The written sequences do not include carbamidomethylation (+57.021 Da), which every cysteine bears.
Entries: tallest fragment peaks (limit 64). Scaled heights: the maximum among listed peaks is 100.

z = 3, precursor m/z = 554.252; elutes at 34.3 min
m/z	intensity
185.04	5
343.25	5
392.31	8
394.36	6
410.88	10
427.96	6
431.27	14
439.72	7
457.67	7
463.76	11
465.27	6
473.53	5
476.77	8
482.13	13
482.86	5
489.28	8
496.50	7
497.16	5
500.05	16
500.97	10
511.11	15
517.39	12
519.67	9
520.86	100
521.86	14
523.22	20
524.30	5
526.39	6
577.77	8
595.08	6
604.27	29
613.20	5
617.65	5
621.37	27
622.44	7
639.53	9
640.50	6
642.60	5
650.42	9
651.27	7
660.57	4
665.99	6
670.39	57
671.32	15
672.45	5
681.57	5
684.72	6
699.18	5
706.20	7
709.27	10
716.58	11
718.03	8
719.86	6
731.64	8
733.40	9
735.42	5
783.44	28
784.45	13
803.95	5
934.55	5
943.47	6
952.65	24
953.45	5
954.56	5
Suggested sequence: GKSYANPCIFCSEK
Certainty: secure, 99%
Elemental formula: C71H109N19O23S2
Theoretical neutral mass: 1659.7385 Da
Explained intensity: 47%
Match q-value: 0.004
Order not shown by the fragments: G1-A5, C11-K14
Labelled peaks: 439.72 b8++, 489.28 b5-H2O, 496.50 b9++, 520.86 y8++, 523.22 y4, 524.30 y4 13C, 577.77 y9++, 604.27 b6-NH3 or y10-H2O++, 621.37 b6, 622.44 b6 13C, 670.39 y5, 671.32 y5 13C, 783.44 y6, 784.45 y6 13C, 943.47 y7

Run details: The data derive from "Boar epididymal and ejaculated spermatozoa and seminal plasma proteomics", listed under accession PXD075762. Taxonomy: Sus scrofa domesticus. Experimental condition: strain: Pietrain; material: ejaculated spermatozoa; health: mature fertile; fraction: gel band 18; extract: SDS extraction, SDS-PAGE in-gel tryptic digest. Protease used: trypsin. Peptides were fragmented with CID and the spectra were recorded on LTQ Orbitrap Velos. Fragment masses are of low resolution, good to about 0.5 m/z.